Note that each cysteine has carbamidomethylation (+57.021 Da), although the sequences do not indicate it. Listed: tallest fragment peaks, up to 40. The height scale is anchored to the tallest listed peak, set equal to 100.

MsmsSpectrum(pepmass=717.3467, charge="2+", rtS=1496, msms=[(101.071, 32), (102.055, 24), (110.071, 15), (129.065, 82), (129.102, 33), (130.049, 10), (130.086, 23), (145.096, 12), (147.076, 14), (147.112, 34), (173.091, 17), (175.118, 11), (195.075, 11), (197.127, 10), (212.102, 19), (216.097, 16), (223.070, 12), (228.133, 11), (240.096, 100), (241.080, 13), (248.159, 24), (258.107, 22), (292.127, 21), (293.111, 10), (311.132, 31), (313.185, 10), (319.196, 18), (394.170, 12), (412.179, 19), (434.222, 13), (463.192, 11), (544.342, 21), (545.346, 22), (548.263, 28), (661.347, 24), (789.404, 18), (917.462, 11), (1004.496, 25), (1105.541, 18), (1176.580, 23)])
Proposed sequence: EQATSQQLNDATK
ID confidence: very high, 99%
Mods: none
Elemental formula: C57H96N18O25
Explained intensity: 67%
Bond coverage: 11 of 12
Source protein: BMA-TLN-1, isoform a (bma-tln-1, A0A0J9Y905)
Location: 1201-1213
Species: Brugia malayi
Peak annotations:
147.11: y1
248.16: y2
319.20: y3
434.22: y4
548.26: y5
661.35: y6
789.40: y7
917.46: y8
1004.50: y9
1105.54: y10
1176.58: y11
258.11: b2
129.10: y1-H2O
130.09: y1-NH3
240.10: b2-H2O
241.08: b2-NH3
311.13: b3-H2O
412.18: b4-H2O
102.06: a1
145.10: int AT-CO
173.09: int AT
216.10: int SQ
228.13: int LN
101.07: imm(Q)

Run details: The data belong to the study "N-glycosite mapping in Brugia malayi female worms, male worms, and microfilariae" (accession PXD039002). Sample organism: Brugia malayi. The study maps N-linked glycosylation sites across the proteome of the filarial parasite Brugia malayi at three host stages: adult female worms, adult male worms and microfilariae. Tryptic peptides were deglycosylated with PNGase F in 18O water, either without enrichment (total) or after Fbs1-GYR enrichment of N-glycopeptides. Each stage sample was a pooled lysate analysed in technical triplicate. Conditions of this sample: material: microfilariae; time: microfilariae; treatment: PNGase F deglycosylation in 18O water; extract: total tryptic peptides (no enrichment). The digestion used trypsin. Fragmentation: HCD; instrument: Q Exactive.